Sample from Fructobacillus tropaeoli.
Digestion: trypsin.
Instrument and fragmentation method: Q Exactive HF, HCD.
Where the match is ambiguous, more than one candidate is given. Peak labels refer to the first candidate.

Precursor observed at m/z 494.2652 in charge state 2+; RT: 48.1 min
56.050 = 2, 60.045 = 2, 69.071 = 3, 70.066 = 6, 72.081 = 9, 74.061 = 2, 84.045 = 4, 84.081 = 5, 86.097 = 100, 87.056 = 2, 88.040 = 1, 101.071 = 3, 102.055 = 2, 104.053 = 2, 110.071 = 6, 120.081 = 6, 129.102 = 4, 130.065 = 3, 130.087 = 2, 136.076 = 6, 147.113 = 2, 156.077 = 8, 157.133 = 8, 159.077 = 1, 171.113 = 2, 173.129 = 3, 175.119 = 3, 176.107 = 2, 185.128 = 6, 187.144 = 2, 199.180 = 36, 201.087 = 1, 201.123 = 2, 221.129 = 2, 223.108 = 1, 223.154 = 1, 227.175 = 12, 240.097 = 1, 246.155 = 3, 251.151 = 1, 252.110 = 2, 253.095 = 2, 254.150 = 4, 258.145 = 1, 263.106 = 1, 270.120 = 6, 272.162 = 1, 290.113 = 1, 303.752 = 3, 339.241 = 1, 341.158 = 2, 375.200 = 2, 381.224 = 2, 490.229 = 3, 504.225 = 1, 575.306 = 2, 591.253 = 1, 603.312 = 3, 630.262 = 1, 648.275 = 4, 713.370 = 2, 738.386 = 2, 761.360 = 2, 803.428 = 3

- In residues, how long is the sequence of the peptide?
  It has 9 residues.

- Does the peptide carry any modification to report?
  No, none to report.

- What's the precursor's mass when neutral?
  986.516 Da, calculated as (m/z − 1.00728) × 2.

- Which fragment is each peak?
  156.077,y1 +H
270.120,y2 +N
341.158,y3 +A
504.225,y4 +Y
591.253,y5 +S
648.275,y6 +G
761.360,y7 +I
227.175,b2 +LI
252.110,y2-18
253.095,y2-17
630.262,y6-18
199.180,a2
171.113,internal-IG
258.145,internal-IGS
60.045,imm. S
86.097,imm. L/I
87.056,imm. N
110.071,imm. H
136.076,imm. Y

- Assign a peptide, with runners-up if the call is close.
    LIIGSYANH: 99%

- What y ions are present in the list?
  y1, y2, y3, y4, y5, y6 and y7.